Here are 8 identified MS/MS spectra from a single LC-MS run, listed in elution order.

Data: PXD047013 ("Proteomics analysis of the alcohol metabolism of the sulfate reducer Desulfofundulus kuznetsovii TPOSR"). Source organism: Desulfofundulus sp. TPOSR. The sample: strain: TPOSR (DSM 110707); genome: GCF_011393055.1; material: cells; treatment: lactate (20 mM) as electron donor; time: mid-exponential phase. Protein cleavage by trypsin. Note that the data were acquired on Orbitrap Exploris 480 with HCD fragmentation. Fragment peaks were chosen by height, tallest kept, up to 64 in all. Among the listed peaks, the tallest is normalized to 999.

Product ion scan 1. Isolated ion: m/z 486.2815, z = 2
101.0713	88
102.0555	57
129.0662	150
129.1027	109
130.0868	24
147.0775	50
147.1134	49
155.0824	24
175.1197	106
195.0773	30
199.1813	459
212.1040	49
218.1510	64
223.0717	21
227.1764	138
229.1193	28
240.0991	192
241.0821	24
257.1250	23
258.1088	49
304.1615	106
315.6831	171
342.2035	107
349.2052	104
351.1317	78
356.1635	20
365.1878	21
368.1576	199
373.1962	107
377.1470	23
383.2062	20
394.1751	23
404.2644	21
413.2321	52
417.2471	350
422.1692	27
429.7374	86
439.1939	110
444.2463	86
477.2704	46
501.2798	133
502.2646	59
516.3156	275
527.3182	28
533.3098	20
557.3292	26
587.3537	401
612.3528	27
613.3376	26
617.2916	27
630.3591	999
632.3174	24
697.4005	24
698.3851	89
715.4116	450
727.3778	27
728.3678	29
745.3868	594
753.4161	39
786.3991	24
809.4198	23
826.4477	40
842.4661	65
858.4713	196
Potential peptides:
  ILDPERTK, confident
PTMs: none | Chemical formula: C42H74N12O14
Fragment ions: y1 at 147.1134 | y3 at 404.2644 | y4 at 533.3098 | y5 at 630.3591 | y5++ at 315.6831 | y6 at 745.3868 | y6++ at 373.1962 | y7 at 858.4713 | y7++ at 429.7374 | b2 at 227.1764 | b3 at 342.2035 | b7++ at 413.2321 | y1-H2O at 129.1027 | y1-NH3 at 130.0868 | y5-H2O at 612.3528 | y5-NH3 at 613.3376 | y6-H2O at 727.3778 | a2 at 199.1813 | internal LD at 229.1193 | internal PER at 383.2062 | Imm-E at 102.0555

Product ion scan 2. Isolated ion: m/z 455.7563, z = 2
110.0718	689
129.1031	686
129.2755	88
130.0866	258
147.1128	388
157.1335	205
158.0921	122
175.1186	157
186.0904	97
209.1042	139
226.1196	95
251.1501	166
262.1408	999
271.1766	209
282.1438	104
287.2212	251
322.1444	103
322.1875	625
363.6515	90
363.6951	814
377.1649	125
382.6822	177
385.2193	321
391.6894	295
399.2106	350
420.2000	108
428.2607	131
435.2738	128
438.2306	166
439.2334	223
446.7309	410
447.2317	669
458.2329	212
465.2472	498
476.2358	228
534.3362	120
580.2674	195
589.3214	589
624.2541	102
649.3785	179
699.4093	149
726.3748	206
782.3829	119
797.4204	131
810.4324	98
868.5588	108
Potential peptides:
  LAHLVDDK, confident
PTMs: none | Chemical formula: C40H67N11O13
Fragment ions: y1 at 147.1128 | y2 at 262.1408 | y3 at 377.1649 | y4 at 476.2358 | y5 at 589.3214 | y6 at 726.3748 | y6++ at 363.6951 | y7 at 797.4204 | y7++ at 399.2106 | b3 at 322.1875 | b4 at 435.2738 | b5 at 534.3362 | b6 at 649.3785 | y1-H2O at 129.1031 | y1-NH3 at 130.0866 | y4-H2O at 458.2329 | a2 at 157.1335 | p-NH3++ at 447.2317 | internal AH at 209.1042 | internal HL at 251.1501 | internal HLVD at 465.2472 | Imm-H at 110.0718

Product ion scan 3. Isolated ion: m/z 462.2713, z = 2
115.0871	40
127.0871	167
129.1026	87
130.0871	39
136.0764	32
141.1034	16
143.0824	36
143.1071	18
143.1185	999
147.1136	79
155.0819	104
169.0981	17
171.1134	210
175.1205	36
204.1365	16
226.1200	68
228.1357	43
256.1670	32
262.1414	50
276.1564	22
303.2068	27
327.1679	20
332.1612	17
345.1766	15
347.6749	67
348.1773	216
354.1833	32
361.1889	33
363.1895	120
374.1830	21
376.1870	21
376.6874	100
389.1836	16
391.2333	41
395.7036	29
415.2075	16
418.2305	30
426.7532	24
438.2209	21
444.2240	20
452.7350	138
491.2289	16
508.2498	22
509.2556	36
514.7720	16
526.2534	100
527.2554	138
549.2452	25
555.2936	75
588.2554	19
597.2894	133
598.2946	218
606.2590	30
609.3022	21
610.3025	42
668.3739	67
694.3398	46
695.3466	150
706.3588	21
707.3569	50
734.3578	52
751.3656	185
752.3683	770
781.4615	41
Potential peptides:
  AALLHDVGK, probable
PTMs: none | Chemical formula: C41H70N12O12
Fragment ions: y1 at 147.1136 | y2 at 204.1365 | y3 at 303.2068 | y4 at 418.2305 | y5 at 555.2936 | y6 at 668.3739 | y7 at 781.4615 | y7++ at 391.2333 | y8++ at 426.7532 | b2 at 143.0824 | b3 at 256.1670 | y1-H2O at 129.1026 | y1-NH3 at 130.0871 | a2 at 115.0871
Another precursor seems to contribute: GIGPAYTDK [z=2] - b2 at 171.1134 | b3 at 228.1357 | y2 at 262.1414 | y3 at 363.1895 | y4 at 526.2534 | y5 at 597.2894 | y6 at 694.3398 | y7 at 751.3656

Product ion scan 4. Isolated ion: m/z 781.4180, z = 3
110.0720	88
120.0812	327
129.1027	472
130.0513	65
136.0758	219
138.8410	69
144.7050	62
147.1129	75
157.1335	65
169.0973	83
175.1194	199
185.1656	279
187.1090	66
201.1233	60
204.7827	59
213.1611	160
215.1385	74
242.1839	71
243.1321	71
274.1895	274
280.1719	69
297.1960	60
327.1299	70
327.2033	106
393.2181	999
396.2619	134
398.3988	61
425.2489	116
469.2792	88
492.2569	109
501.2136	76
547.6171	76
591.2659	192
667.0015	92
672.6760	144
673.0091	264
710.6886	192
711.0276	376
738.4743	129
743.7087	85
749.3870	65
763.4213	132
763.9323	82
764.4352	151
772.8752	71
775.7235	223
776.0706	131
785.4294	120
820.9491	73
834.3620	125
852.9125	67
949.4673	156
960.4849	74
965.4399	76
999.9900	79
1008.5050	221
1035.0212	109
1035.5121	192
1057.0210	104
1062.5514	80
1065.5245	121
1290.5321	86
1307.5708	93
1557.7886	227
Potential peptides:
  LVNPYDDTRVLVGDPEREVR, probable
PTMs: none | Chemical formula: C101H164N30O34
Fragment ions: y1 at 175.1194 | y2 at 274.1895 | y4++ at 280.1719 | y6 at 785.4294 | y6++ at 393.2181 | y13++ at 763.4213 | y14++ at 820.9491 | y17++ at 1008.5050 | y17+++ at 672.6760 | y18++ at 1065.5245 | y18+++ at 710.6886 | b2 at 213.1611 | b3 at 327.2033 | b14 at 1557.7886 | b18++ at 1035.0212 | y17-NH3++ at 999.9900 | y18-NH3++ at 1057.0210 | a2 at 185.1656 | p-NH3+++ at 775.7235 | Imm-Y at 136.0758 | y17+++ isotope at 673.0091 | y18+++ isotope at 711.0276

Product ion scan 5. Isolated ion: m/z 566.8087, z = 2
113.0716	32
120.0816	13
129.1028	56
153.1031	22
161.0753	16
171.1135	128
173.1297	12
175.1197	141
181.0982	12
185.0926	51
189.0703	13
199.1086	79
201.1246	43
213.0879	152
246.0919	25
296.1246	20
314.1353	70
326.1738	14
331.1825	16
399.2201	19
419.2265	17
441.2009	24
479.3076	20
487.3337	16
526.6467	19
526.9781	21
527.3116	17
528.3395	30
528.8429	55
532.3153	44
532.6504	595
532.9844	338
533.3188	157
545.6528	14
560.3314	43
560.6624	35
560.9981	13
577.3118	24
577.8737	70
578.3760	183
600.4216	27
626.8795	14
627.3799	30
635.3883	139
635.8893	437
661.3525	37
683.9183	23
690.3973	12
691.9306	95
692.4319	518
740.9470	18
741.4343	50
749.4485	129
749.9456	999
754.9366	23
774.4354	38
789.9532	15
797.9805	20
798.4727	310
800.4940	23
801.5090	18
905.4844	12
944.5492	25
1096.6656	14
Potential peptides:
  GMGLIEIASNK, probable
PTMs: none | Chemical formula: C48H85N13O16S
Fragment ions: y4 at 419.2265 | y5 at 532.3153 | y6 at 661.3525 | y6++ at 331.1825 | y7 at 774.4354 | y9 at 944.5492 | b2 at 189.0703 | b3 at 246.0919 | y1-H2O at 129.1028 | a2 at 161.0753

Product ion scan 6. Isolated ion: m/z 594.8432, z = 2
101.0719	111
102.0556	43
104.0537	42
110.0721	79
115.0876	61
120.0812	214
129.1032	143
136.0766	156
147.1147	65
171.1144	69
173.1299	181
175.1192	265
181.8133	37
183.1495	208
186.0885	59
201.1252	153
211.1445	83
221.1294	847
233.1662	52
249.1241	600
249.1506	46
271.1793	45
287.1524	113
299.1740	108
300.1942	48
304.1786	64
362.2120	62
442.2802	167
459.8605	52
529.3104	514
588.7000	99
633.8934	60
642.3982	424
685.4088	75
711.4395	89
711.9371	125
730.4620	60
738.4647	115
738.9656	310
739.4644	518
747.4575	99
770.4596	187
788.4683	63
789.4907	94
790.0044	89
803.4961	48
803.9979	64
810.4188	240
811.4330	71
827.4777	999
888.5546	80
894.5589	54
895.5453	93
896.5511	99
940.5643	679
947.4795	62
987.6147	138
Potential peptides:
  TFLGQISPLGR, confident
PTMs: none | Chemical formula: C54H89N15O15
Fragment ions: y1 at 175.1192 | y4 at 442.2802 | y5 at 529.3104 | y6 at 642.3982 | y7 at 770.4596 | y8 at 827.4777 | y9 at 940.5643 | b2 at 249.1241 | b3 at 362.2120 | a2 at 221.1294 | internal LG at 171.1144 | internal IS-CO at 173.1299 | internal PL-CO at 183.1495 | internal GQ at 186.0885 | internal IS at 201.1252 | internal PL at 211.1445 | internal LGQ at 299.1740 | Imm-Q at 101.0719 | Imm-F at 120.0812

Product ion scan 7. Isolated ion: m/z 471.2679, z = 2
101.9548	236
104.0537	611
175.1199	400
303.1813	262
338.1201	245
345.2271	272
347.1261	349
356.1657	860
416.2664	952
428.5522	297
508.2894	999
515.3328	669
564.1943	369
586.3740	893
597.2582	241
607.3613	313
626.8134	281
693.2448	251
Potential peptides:
  [Gln->pyro-Glu]-QLMAVIQR, confident
PTMs: cyclisation to pyroglutamate on the N-terminus | Chemical formula: C41H72N12O11S
Fragment ions: y1 at 175.1199 | y2 at 303.1813 | y3 at 416.2664 | y4 at 515.3328 | y5 at 586.3740 | b3 at 356.1657 | Imm-M at 104.0537

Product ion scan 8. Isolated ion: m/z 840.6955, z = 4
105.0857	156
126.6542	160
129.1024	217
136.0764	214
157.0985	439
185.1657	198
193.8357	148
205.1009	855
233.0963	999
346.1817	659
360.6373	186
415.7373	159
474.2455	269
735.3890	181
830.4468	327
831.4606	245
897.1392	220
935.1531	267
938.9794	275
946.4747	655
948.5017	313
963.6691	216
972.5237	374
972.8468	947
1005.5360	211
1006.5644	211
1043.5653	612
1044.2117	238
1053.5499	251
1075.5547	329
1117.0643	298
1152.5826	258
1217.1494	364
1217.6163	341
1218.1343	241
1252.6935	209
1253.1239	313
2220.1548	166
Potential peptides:
  TMLVLDAIAKAENITVTEEEIQAEIERMAK, probable
PTMs: none | Chemical formula: C144H247N37O50S2
Fragment ions: y9 at 1075.5547 | y16++ at 938.9794 | y19++ at 1117.0643 | y20++ at 1152.5826 | y26+++ at 972.5237 | y27+++ at 1005.5360 | b2 at 233.0963 | b3 at 346.1817 | y1-H2O at 129.1024 | b18-H2O++ at 948.5017 | a2 at 205.1009